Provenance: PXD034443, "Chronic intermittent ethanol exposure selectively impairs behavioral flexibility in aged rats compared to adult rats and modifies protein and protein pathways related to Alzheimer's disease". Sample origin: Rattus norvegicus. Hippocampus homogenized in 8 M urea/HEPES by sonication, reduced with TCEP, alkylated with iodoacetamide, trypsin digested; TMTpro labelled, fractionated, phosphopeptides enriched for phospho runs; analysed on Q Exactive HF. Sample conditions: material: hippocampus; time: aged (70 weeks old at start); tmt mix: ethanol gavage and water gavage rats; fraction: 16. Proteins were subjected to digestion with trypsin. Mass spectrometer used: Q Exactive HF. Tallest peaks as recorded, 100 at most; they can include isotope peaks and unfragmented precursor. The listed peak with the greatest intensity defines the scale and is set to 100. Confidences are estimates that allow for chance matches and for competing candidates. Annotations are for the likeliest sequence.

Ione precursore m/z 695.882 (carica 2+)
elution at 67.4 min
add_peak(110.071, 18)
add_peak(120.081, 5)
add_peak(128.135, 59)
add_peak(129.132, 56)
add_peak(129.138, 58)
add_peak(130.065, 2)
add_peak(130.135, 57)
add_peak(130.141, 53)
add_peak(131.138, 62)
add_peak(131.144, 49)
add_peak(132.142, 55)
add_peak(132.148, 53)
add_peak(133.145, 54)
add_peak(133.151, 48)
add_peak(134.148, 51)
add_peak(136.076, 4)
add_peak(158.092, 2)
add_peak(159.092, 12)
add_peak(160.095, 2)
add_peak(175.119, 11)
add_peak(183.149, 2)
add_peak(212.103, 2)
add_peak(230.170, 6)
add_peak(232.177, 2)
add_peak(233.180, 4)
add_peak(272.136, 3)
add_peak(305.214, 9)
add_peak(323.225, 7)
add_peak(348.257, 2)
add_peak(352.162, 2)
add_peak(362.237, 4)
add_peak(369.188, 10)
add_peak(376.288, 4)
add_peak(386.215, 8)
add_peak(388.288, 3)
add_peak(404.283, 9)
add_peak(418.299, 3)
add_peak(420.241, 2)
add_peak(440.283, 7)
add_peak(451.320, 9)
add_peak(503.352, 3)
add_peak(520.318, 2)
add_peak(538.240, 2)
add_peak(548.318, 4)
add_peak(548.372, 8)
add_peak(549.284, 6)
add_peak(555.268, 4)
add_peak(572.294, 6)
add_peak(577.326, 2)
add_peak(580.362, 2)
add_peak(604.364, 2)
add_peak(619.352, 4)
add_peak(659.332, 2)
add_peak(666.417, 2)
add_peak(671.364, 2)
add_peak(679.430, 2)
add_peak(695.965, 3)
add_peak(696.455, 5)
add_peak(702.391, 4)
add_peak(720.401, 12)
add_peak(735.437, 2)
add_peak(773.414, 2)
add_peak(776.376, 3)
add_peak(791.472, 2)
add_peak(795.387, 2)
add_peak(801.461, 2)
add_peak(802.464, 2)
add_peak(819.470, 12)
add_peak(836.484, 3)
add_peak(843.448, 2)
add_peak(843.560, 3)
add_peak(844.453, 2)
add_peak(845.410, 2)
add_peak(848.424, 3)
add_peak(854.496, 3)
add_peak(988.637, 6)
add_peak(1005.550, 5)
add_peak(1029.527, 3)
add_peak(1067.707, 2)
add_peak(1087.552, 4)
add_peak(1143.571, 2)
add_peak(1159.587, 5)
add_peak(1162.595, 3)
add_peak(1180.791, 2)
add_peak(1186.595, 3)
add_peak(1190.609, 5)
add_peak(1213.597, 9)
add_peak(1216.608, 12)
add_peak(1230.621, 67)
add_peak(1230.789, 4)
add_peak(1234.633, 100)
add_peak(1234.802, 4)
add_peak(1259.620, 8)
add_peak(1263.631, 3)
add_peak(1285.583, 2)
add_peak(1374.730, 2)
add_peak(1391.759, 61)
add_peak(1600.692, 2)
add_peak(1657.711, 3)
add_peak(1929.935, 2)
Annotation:
175.119	y1
386.215	y3
572.294	y4
671.364	y5
843.448	y7
1029.527	y8
362.237	b1
548.318	b2
619.352	b3
720.401	b4
819.470	b5
1005.550	b6
158.092	y1-NH3
272.136	y2-NH3
369.188	y3-NH3
555.268	y4-NH3
702.391	b4-H2O
801.461	b5-H2O
520.318	a2
791.472	a5
159.092	imm W
305.214	tag ion
128.135	reporter ion
129.132	reporter ion
129.138	reporter ion
130.135	reporter ion
130.141	reporter ion
131.138	reporter ion
131.144	reporter ion
132.142	reporter ion
132.148	reporter ion
133.145	reporter ion
133.151	reporter ion
134.148	reporter ion
160.095	imm W isotope
802.464	b5-H2O isotope
Match: [+304.2071]-GWATVWPNR (prob. 99%)
Calculated mass: 1389.7478 Da
Bond coverage: 7 of 8
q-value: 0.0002
From protein: Mitochondrial ribosomal protein L18 (Mrpl18, A0A8I6AV53)
Protein positions: 116-124
Protein's organism: Rattus norvegicus
Neutral mass: 1389.749 Da